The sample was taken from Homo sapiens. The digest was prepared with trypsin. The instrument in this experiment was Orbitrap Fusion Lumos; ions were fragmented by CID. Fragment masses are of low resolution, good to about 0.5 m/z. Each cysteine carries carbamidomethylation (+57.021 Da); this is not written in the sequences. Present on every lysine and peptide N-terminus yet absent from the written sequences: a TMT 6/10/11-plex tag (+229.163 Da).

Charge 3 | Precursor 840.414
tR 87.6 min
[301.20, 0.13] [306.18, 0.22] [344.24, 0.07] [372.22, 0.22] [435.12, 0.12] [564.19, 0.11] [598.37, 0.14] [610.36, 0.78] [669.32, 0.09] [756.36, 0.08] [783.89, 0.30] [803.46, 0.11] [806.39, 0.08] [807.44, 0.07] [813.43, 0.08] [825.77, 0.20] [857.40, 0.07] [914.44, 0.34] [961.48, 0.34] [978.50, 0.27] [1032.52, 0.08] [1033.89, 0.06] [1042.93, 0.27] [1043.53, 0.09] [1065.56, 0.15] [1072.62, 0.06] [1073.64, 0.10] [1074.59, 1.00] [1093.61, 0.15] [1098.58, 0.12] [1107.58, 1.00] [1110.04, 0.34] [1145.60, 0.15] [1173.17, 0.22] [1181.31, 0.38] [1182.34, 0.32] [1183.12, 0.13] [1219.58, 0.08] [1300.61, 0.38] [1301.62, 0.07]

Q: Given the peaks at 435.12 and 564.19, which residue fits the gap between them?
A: It works out to 129.07, which fits glutamate (E) (residue mass 129.04).

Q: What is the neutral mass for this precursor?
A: 2518.220 Da, which is the difference m/z − 1.00728 multiplied by 3.

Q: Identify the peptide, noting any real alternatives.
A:
1. AAPEASGTPSSDAVSRLEEEMR (99%)

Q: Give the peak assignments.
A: 306.18 y2 +MR, 435.12 y3 +E, 564.19 y4 +E, 806.39 y6 +LE, 1219.58 y10, 610.36 y10^2, 803.46 y14^2, 961.48 y18^2, 1074.59 y20^2 +PE, 1110.04 y21^2 +A, 301.20 b1 +A, 372.22 b2 +A, 598.37 b4 +PE, 669.32 b5 +A, 756.36 b6 +S, 813.43 b7 +G, 914.44 b8 +T, 1098.58 b10 +PS, 1300.61 b12 +SD, 857.40 b16^2, 978.50 b18^2 +LE, 1042.93 b19^2 +E, 1107.58 b20^2 +E, 1173.17 b21^2 +M, 1032.52 y8-NH3, 1065.56 y20-H2O^2, 1033.89 b19-H2O^2, 344.24 a2, 1301.62 b12+i